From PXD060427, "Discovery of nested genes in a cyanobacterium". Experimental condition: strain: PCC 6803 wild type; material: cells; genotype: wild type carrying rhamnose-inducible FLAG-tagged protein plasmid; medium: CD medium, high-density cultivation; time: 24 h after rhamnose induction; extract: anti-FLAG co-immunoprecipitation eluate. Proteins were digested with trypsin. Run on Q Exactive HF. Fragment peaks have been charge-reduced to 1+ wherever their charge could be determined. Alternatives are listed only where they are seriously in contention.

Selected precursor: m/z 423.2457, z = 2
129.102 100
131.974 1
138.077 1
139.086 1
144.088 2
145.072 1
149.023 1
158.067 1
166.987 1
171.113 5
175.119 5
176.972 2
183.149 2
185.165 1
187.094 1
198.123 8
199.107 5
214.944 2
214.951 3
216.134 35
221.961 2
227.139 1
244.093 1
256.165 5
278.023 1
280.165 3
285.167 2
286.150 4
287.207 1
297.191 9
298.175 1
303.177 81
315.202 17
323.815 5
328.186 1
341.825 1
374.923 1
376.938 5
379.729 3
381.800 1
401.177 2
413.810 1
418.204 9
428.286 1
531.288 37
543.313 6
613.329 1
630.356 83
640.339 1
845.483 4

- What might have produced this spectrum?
  #1 SKVIDQR 99%

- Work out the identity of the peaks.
  y(1) = 175.119, y(2) = 303.177, y(3) = 418.204, y(4) = 531.288, y(5) = 630.356, y(6)++ = 379.729, b(2) = 216.134, b(3) = 315.202, b(4) = 428.286, b(5) = 543.313, y(2)-H2O = 285.167, y(2)-NH3 = 286.150, y(3)-NH3 = 401.177, y(5)-NH3 = 613.329, b(2)-H2O = 198.123, b(2)-NH3 = 199.107, b(3)-H2O = 297.191, b(3)-NH3 = 298.175, a(3) = 287.207, parent = 845.483, int(DQ) = 244.093, int(VID) = 328.186

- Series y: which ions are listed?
  y1, y2, y3, y4, y5 and y6.